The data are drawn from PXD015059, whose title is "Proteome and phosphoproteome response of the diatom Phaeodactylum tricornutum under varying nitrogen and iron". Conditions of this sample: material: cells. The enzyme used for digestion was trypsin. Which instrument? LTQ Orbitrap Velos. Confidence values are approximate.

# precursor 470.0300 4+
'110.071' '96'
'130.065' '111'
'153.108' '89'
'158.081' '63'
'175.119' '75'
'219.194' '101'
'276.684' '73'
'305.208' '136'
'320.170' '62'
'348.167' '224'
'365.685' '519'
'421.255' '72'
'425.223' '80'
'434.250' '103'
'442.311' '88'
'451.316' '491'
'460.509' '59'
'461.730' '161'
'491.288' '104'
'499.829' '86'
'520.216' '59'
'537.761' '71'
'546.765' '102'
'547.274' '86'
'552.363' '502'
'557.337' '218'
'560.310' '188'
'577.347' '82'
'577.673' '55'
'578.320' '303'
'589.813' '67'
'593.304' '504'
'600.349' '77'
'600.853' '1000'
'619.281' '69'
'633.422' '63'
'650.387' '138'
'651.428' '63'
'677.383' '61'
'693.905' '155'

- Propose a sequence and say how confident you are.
  1) [iTRAQ8plex]-WSVSDDK[iTRAQ8plex]K[iTRAQ8plex] [secure]

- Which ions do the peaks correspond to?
  442.311: y(2)++, 451.316: y(1), 491.288: b(1), 499.829: y(3)++, 557.337: y(4)++, 560.310: b(2)-H2O, 578.320: b(2), 600.853: y(5)++, 650.387: y(6)++, 677.383: b(3), 693.905: y(7)++

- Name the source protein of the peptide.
  Uncharacterized protein (PHATRDRAFT_44724, B7FVE9), residues 50 to 57.

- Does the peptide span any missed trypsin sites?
  Count: 1. Location: after K7.

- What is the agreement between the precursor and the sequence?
  m/z calculated: 470.0278. Resulting error: +4.6 ppm.

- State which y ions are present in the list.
  y1, y2, y3, y4, y5, y6 and y7.